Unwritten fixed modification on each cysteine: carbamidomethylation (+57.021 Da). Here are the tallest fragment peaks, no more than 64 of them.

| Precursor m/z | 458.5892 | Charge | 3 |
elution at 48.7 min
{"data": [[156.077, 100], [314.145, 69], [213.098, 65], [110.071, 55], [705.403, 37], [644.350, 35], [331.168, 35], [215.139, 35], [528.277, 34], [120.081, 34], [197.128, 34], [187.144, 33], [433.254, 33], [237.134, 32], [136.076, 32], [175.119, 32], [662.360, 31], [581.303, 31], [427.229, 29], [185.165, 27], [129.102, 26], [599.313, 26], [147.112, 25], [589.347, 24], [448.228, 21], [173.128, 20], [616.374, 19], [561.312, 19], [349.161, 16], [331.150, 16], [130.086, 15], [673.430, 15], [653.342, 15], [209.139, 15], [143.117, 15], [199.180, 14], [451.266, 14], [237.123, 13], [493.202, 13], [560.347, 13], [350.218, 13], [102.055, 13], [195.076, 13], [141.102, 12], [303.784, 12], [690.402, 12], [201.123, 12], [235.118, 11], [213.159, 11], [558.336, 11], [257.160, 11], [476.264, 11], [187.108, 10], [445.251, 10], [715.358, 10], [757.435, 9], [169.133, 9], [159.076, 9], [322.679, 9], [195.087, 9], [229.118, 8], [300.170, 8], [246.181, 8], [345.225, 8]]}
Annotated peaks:
- y1+ +H, 156.077
- y2+ +G, 213.098
- y3+ +T, 314.145
- y4+ +L, 427.229
- y5+ +T, 528.277
- y6+ +A, 599.313
- b3+ +NPH, 349.161
- b4+ +V, 448.228
- b5+ +I, 561.312
- b6+ +T, 662.360
- y2-H2O+, 195.087
- y6-H2O+, 581.303
- b2-NH3+, 195.076
- b3-H2O+, 331.150
- b6-H2O+, 644.350
- b6-H2O++, 322.679
- b7-H2O+, 757.435
- internal TG, 159.076
- internal VI-CO, 185.165
- internal IT-CO, 187.144
- internal IT-H2O, 197.128
- internal HV-CO, 209.139
- internal VI, 213.159
- internal IT, 215.139
- internal PH, 235.118
- internal HV, 237.134
- internal HVI, 350.218
- internal HVIT, 451.266
- imm H, 110.071
Likeliest peptide: NPHVITIATLTGH
Estimated confidence: firm
Mods: none
Error: -0.4 ppm
Backbone bonds with an ion: 10 of 12
Peptide ends: one end was not made by the enzyme
Order taken from the database: N1-H3

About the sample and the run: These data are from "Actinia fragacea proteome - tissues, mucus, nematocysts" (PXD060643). Taxon: Actinia fragacea. The sample: material: nematocysts; extract: SDT buffer protein extract, trypsin digest. Enzyme used for proteolysis: trypsin. Instrument used: Q Exactive HF.